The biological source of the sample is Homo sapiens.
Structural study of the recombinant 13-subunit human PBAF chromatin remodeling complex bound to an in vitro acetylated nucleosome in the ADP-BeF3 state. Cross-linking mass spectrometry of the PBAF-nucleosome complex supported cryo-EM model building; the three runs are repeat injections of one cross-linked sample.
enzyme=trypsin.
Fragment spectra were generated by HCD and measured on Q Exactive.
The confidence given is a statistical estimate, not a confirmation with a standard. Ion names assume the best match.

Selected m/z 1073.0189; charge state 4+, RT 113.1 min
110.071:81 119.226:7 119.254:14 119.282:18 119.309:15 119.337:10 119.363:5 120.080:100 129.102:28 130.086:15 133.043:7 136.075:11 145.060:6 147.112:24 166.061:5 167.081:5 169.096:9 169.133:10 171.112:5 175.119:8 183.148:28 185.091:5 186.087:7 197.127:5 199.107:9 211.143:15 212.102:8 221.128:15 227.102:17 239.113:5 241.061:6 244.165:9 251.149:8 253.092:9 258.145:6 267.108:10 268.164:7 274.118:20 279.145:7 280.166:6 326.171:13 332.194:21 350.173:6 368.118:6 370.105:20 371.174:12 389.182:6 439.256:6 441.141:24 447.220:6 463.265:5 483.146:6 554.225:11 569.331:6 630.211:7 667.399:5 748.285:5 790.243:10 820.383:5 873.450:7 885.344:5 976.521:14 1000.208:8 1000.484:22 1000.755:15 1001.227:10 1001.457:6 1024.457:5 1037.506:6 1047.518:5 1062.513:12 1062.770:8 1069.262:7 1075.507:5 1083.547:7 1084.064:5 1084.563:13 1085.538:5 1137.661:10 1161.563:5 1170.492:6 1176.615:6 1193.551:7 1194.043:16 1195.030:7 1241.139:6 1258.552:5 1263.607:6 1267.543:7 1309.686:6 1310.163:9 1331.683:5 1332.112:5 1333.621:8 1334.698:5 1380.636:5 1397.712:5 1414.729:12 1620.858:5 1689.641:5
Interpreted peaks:
147.112  y(1) +K
332.194  y(3) +GQ
447.220  y(4) +D
820.383  y(7) +MEI
1414.729  y(12)
976.521  y(17)^2
1084.064  y(19)^2 +SQ
1176.615  y(21)^2 +NA
1241.139  y(22)^2 +E
1309.686  y(23)^2 +H
873.450  y(23)^3
1000.208  y(27)^3
145.060  b(1) +[Carbamyl]-T
389.182  b(3) +FP
1332.112  b(23)^2
129.102  y(1)-H2O
130.086  y(1)-NH3
258.145  y(2)-NH3
1397.712  y(12)-NH3
274.118  b(2)-H2O
371.174  b(3)-H2O
268.164  int. PAV
326.171  int. PEV
368.118  int. DDH
439.256  int. PEVL
483.146  int. DDHD
110.071  H immonium
120.080  F immonium
133.043  C(cam) immonium
Best candidate: [Carbamyl]-TFPLC[Carbamidomethyl]FDDHDPAVIHENASQPEVLVPIRLDMEIDGQK - 0.40